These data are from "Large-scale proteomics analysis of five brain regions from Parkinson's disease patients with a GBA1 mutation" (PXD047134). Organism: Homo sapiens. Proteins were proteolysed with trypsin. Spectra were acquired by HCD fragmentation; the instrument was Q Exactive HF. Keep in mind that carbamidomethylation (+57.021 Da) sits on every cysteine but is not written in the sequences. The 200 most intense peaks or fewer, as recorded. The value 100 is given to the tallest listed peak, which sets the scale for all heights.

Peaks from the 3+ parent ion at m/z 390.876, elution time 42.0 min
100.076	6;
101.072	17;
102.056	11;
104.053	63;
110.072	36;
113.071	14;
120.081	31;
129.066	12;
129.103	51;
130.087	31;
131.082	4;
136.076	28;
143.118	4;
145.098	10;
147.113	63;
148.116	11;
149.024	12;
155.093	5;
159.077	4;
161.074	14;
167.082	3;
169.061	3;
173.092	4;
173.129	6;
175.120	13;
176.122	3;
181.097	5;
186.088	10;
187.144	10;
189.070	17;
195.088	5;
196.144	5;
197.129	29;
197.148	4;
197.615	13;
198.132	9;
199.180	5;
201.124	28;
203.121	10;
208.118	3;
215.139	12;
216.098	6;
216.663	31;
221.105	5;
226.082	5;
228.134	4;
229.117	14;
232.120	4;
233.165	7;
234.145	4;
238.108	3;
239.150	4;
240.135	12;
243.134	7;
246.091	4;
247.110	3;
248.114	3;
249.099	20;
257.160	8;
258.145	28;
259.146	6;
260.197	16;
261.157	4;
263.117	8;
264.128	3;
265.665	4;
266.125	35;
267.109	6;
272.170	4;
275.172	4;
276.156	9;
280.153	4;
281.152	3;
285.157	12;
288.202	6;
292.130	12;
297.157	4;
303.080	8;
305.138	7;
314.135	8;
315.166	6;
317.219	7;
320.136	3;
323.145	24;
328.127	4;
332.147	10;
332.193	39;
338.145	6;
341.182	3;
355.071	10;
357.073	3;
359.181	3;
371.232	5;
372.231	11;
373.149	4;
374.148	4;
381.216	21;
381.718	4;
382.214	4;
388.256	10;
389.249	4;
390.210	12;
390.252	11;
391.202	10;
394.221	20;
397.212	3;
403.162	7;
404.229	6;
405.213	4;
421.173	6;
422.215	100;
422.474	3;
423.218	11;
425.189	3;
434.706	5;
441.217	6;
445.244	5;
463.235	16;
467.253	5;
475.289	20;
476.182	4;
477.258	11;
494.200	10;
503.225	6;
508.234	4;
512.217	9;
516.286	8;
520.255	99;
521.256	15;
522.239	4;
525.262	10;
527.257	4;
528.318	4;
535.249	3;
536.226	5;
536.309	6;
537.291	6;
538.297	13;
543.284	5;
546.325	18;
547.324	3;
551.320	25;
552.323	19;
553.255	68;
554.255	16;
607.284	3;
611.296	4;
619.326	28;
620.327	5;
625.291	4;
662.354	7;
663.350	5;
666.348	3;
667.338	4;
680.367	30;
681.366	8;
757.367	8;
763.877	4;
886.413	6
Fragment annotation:
102.056	a1
110.072	Imm-H
129.103	y1-H2O
130.087	y1-NH3
147.113	y1
148.116	y1 13C
249.099	b2-H2O
260.197	y2
267.109	b2
317.219	y3
320.136	b3-H2O
338.145	b3
371.232	y4-NH3
388.256	y4
475.289	y5
494.200	b5-H2O
528.318	y6-H2O
546.325	y6
547.324	y6 13C
607.284	b6-H2O
625.291	b6
Proposed peptides:
1. EHASSLASAGLK [firm]
Modifications: none
Theoretical neutral mass: 1169.6041 Da
Backbone bonds with an ion: 8 of 11
Source protein: ERC protein 2 (ERC2, O15083)
Location: 648-659
Protein's organism: Homo sapiens
Neutral mass: 1169.606 Da